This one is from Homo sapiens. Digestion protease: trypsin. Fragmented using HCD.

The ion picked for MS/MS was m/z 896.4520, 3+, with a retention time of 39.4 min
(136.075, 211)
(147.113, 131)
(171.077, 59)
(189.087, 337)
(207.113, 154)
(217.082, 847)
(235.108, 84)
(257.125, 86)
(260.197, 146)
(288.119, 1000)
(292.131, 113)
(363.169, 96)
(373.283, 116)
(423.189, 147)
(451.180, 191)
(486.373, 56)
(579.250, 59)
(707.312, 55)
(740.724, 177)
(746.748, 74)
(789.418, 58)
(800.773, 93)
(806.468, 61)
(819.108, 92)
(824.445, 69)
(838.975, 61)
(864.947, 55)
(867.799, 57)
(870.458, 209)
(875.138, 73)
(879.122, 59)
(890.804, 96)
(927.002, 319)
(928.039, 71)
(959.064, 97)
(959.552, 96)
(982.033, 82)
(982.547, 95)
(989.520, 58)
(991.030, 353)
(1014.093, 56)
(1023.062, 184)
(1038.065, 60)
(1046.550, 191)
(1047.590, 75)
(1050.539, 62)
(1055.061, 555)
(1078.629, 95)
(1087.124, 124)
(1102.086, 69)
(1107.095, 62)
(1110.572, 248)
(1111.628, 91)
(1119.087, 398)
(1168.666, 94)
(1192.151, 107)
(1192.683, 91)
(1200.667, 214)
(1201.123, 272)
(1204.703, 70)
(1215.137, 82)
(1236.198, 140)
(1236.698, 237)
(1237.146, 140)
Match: SEAYQQQIEM[+15.9949]ERLNHQAELLLK - 0.99
Modifications: oxidation on M10
Mass error: -1.6 ppm
Backbone bonds with an ion: 11 of 21
Source protein: Dystonin (DST, Q03001)
Protein positions: 6315-6336
Neutral mass: 2686.334 Da
Residues whose order the peaks leave open: S1-E2, E9-E18
Fragment assignments:
mz,ion
136.075,Y immonium
147.113,y1+
189.087,a2+
207.113,int AY-CO
217.082,b2+
235.108,int AY
257.125,int QQ
260.197,y2+
288.119,b3+
292.131,int YQ
363.169,int AYQ
373.283,y3+
423.189,a4+
451.180,b4+
486.373,y4+
579.250,b5+
707.312,b6+
870.458,y14++
927.002,y15++
982.033,y16-H2O++
991.030,y16++
1023.062,y17-CH4SO++
1046.550,y17-NH3++
1047.590,y9-H2O+
1055.061,y17++
1110.572,y18-NH3++
1119.087,y18++